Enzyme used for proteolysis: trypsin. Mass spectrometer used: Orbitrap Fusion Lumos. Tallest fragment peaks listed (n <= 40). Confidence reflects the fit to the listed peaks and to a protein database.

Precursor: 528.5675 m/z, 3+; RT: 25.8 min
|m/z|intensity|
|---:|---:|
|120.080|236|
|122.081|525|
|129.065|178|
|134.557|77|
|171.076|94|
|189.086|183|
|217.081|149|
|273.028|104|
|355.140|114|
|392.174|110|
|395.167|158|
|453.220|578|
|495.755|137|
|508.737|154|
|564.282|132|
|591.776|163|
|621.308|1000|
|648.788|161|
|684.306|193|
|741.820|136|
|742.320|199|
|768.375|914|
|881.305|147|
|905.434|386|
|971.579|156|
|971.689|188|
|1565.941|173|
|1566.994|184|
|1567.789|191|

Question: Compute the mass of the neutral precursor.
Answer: The expression (m/z − 1.00728) × 3 evaluates to 1582.681 Da.

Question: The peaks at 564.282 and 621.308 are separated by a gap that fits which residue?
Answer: A residue mass of 57.021, that of glycine (G), matches the observed gap of 57.026.

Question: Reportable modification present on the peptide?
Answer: No modifications to list.

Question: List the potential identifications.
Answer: TDADFEHFGANFGR 0.99

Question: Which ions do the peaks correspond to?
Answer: 120.080: immonium F, 129.065: internal GA, 189.086: a2, 217.081: b2, 453.220: y8^2, 508.737: y9-18^2, 564.282: y5, 621.308: y6, 648.788: y11^2, 684.306: y12^2, 741.820: y13^2, 742.320: y13^2 isotope, 768.375: y7, 905.434: y8

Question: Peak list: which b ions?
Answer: b2.

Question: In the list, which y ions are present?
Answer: y5, y6, y7, y8, y11, y12 and y13.

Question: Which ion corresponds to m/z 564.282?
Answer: m/z 564.282 is identified as y5, representing the last 5 residues (ANFGR), charge 1+.

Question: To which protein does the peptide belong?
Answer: Uncharacterized protein (SS50377_19152, V6LAF3), residues 142 to 155.